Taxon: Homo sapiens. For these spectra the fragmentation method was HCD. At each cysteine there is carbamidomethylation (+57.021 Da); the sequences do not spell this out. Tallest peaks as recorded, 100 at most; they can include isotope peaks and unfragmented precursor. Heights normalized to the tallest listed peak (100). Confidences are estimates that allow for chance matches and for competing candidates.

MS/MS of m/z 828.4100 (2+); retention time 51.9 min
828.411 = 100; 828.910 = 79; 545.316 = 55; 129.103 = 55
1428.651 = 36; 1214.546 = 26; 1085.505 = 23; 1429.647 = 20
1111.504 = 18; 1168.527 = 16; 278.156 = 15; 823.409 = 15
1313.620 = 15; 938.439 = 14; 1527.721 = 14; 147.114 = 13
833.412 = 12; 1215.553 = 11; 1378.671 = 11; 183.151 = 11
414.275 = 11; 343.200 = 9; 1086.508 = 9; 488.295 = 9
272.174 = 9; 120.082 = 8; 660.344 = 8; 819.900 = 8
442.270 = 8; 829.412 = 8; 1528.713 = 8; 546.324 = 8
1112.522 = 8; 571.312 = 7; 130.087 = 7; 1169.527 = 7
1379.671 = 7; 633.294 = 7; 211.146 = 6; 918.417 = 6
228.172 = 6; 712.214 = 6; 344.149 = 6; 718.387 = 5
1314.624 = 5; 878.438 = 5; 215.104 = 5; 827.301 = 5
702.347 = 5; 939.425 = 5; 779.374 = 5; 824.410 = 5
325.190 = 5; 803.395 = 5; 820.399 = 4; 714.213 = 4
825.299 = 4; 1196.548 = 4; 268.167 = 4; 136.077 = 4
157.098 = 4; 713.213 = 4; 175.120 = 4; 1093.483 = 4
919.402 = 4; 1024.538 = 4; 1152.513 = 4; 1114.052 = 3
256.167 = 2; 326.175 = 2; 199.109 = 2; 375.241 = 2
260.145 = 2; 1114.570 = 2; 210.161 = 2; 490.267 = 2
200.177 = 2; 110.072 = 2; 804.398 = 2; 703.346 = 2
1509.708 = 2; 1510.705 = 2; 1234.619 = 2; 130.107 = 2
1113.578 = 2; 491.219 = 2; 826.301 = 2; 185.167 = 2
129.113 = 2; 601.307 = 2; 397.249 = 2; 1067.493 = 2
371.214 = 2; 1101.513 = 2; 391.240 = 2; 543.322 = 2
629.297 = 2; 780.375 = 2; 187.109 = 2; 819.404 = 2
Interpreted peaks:
- 828.411: precursor++
- 828.910: precursor++ M+1
- 545.316: y5
- 129.103: y1-H2O
- 1428.651: y12
- 1214.546: y10
- 1085.505: y9
- 1429.647: y12 M+1
- 1111.504: b9
- 1168.527: b10
- 278.156: y2
- 823.409: y7
- 1313.620: y11
- 938.439: y8
- 1527.721: y13
- 147.114: y1
- 833.412: b7
- 1215.553: y10 M+1
- 1378.671: b12
- 414.275: a4
- 343.200: b3
- 1086.508: y9 M+1
- 488.295: y4
- 120.082: Imm-F
- 660.344: y6
- 819.900: precursor-NH3++
- 442.270: b4
- 829.412: precursor++ M+2
- 1528.713: y13 M+1
- 546.324: y5 M+1
- 571.312: b5
- 130.087: y1-NH3
- 1169.527: b10 M+1
- 1379.671: b12 M+1
- 633.294: b11++
- 211.146: b2-NH3
- 228.172: b2
- 344.149: int DVE
- 718.387: b6
- 1314.624: y11 M+1
- 215.104: int VD
- 824.410: y7 M+1
- 325.190: b3-H2O
- 820.399: precursor-NH3++ M+1
- 1196.548: y10-H2O
- 268.167: int GPL
- 136.077: Imm-Y
- 326.175: b3-NH3
- 260.145: y2-H2O
- 210.161: b2-H2O
- 200.177: a2
- 1509.708: b13
- 1510.705: b13 M+1
- 130.107: y1-H2O M+1
- 491.219: int DVEF
- 1067.493: y9-H2O
- 391.240: y3
- 543.322: a5
- 187.109: int VD-CO
- 819.404: precursor-H2O++
Peptide candidates:
1. KVDVEFDYDGPLMK	0.99
Chemical formula: C75H114N16O24S | Precursor error: +8.6 ppm | Share of listed intensity explained: 84% | Cleavages seen: 13 of 13 | Source protein: 4-aminobutyrate aminotransferase, mitochondrial (ABAT, P80404) | Location: 34-47 | Neutral mass: 1654.805 Da